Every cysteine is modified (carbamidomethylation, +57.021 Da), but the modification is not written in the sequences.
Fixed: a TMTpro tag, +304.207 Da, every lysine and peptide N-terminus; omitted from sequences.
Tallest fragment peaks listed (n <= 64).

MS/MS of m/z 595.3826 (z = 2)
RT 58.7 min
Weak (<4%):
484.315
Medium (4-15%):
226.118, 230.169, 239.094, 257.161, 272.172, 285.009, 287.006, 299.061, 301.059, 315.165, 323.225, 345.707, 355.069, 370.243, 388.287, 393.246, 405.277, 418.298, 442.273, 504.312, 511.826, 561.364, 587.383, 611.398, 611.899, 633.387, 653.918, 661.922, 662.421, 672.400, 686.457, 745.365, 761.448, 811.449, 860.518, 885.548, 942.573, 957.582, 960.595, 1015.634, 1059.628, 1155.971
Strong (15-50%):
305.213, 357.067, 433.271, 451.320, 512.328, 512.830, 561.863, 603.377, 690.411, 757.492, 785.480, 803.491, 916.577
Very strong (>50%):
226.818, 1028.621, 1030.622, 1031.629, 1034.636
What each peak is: 587.383 is y5 | 686.457 is y6 | 757.492 is y7 | 433.271 is b1 | 504.312 is b2 | 603.377 is b3 | 690.411 is b4 | 803.491 is b5 | 916.577 is b6 | 1015.634 is b7 | 257.161 is y2-NH3 | 370.243 is y3-NH3 | 672.400 is b4-H2O | 785.480 is b5-H2O | 405.277 is a1 | 305.213 is cleaved tag
First choice: QAVSIIVR
Probability: 99%
Close rivals: none in contention
Share of listed intensity explained: 24%
Bonds covered: 7 of 7
Source protein: Acriflavin resistance protein (acrD, Q6MNU1)
Residues: 291-298
Order taken from the database: none

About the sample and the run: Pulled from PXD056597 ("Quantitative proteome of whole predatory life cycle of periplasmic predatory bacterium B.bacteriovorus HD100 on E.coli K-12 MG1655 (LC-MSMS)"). The sample was obtained from Bdellovibrio bacteriovorus HD100. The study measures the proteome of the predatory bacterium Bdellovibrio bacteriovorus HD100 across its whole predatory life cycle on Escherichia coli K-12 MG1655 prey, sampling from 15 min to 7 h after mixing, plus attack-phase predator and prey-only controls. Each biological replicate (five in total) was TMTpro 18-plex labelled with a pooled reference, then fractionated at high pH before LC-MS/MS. Sample conditions: strain: HD100 and K-12 MG1655; material: cell pellet; genotype: wild type; medium: Ca/HEPES buffer. The peptides come from proteins digested with trypsin. The instrument used was Orbitrap Fusion Lumos.